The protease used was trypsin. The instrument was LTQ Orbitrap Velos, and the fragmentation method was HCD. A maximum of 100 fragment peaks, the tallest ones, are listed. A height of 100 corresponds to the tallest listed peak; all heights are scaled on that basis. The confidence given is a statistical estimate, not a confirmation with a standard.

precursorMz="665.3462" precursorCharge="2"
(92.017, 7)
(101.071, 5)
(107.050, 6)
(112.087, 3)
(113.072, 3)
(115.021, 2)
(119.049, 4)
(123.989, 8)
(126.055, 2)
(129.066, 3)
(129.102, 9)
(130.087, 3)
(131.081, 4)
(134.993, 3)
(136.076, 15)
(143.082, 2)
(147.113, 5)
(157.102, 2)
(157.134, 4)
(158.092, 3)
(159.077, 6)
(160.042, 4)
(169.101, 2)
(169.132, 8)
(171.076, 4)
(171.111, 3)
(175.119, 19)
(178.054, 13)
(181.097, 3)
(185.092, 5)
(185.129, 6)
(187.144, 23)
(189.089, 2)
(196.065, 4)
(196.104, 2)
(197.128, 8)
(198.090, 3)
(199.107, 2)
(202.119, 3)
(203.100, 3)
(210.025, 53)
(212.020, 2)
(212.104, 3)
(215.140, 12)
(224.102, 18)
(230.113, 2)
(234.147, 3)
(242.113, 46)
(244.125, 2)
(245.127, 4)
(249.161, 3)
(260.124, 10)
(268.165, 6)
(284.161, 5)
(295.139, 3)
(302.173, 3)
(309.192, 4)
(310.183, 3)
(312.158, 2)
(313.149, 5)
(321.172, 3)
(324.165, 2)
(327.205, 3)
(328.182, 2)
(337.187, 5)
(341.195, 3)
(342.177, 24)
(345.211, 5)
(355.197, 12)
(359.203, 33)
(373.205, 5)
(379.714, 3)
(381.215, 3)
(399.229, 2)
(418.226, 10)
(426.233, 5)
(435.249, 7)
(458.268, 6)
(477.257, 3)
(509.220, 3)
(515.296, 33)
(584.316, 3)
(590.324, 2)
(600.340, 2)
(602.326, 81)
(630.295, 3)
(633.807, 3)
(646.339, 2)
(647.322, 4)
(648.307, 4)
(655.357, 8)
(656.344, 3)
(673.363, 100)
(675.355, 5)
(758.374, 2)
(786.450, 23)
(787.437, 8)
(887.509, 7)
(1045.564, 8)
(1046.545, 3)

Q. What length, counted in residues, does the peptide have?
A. The peptide is 13 residues long.

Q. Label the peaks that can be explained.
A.
175.119: y1 +R
359.203: y3 +PS
673.363: y6 +GRT
337.187: y6(2+)
786.450: y7 +I
887.509: y8 +T
242.113: b3 +GSP
158.092: y1-NH3
245.127: y2-NH3
341.195: y3-H2O
342.177: y3-NH3
655.357: y6-H2O
328.182: y6-H2O(2+)
435.249: y8-H2O(2+)
584.316: y11-H2O(2+)
224.102: b3-H2O
656.344: precursor-H2O(2+)
112.087: imm R-NH3

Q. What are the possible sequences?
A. GSPSNTIGRTPSR
Assignment confidence: high, 95%

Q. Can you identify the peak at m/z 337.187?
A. The ion observed at m/z 337.187 is y6(2+). It represents the last 6 residues (GRTPSR), charge 2+.

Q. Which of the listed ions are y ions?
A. y1, y3, y6, y7 and y8.

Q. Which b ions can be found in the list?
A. b3.